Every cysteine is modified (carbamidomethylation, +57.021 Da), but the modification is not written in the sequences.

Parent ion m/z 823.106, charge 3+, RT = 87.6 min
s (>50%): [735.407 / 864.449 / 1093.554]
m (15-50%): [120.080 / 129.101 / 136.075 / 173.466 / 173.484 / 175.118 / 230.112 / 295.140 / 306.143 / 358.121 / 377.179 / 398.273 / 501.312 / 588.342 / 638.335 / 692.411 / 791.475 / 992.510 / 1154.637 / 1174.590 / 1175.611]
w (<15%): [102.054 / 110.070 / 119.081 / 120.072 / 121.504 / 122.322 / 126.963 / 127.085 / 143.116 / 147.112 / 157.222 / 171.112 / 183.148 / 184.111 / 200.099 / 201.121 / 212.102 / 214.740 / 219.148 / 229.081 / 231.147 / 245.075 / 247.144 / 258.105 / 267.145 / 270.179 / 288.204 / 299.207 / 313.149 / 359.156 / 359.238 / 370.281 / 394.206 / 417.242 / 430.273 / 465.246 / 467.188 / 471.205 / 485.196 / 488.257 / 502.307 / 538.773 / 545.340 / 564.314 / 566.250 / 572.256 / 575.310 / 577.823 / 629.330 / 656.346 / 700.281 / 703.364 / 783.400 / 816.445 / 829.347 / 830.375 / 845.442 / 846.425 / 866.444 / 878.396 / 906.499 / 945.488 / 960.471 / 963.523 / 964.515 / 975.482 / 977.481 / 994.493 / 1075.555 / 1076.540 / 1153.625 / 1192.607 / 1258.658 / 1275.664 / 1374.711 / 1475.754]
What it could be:
* KVAVFFVN[Deamidated]GPNTVTQEFSAAALR - 0.99
PTMs: deamidation on N8; Elemental formula: C113H175N29O33; Share of listed intensity explained: 59%; From protein: Collagen alpha-3(VI) chain-like protein (ROHU_018803, A0A498NB91); Order taken from the database: K1-A3, P10-T12
Identified fragments: 102.054 immonium E, 120.080 immonium F, 143.116 int(VA-CO), 171.112 int(VA), 175.118 y(1), 201.121 int(TV), 212.102 int(PN), 219.148 int(VF-CO), 230.112 int(TQ), 247.144 int(VF), 258.105 int(QE), 267.145 int(FF-CO), 270.179 int(VAV), 288.204 y(2), 295.140 int(FF), 299.207 b(3), 306.143 int(FSA), 313.149 int(PNT), 359.156 int(TQE), 359.238 y(3), 370.281 a(4), 377.179 int(FSAA), 394.206 int(VFF), 398.273 b(4), 430.273 y(4), 465.246 int(AVFF), 501.312 y(5), 538.773 y(10)-NH3²⁺, 545.340 b(5), 588.342 y(6), 629.330 b(12)-H2O²⁺, 638.335 b(12)²⁺, 692.411 b(6), 735.407 y(7), 791.475 b(7), 864.449 y(8), 906.499 b(8), 963.523 b(9), 975.482 y(9)-NH3, 992.510 y(9), 1075.555 y(10)-H2O, 1093.554 y(10), 1275.664 b(12)

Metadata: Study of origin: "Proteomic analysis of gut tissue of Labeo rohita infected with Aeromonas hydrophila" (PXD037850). The specimen is from Labeo rohita. Recorded for this sample: material: intestine tissue; treatment: vehicle (PBS injection); time: 48 hours post infection. Proteins were subjected to digestion with trypsin. How were the spectra acquired? On Orbitrap Fusion, using HCD.